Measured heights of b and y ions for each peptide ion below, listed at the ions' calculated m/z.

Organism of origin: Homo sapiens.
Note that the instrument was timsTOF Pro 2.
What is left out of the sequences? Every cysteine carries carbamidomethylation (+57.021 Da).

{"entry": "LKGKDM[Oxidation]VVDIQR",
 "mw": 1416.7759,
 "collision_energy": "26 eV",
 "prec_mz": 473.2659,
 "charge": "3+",
 "masses": [303.1775, 416.2616, 531.2885, 560.2950, 588.8057, 630.3569, 652.8532, 689.3651, 729.4254, 788.4335, 991.4877],
 "heights": [100, 26, 92, 47, 73, 67, 99, 56, 52, 12, 29],
 "ann": ["y2", "y3", "y4", "y9++", "y10++", "y5", "y11++", "b6", "y6", "b7", "y8"]}

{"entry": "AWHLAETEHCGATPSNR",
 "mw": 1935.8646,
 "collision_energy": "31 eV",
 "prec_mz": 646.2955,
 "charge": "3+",
 "masses": [473.2467, 574.2944, 579.3038, 618.2667, 702.3529, 771.8519, 840.3813, 862.3836, 999.4425],
 "heights": [69, 81, 12, 64, 15, 100, 80, 26, 12],
 "ann": ["y4", "y5", "b5", "b10++", "y7", "y14++", "y15++", "y8", "y9"]}

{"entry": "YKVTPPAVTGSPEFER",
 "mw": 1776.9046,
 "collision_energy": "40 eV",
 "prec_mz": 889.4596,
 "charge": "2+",
 "masses": [292.1656, 451.2299, 492.2816, 589.3344, 677.3253, 821.3788, 1286.6376, 1387.6852, 1486.7537],
 "heights": [41, 100, 30, 29, 87, 43, 26, 32, 46],
 "ann": ["b2", "y3", "b4", "b5", "y5", "y7", "y12", "y13", "y14"]}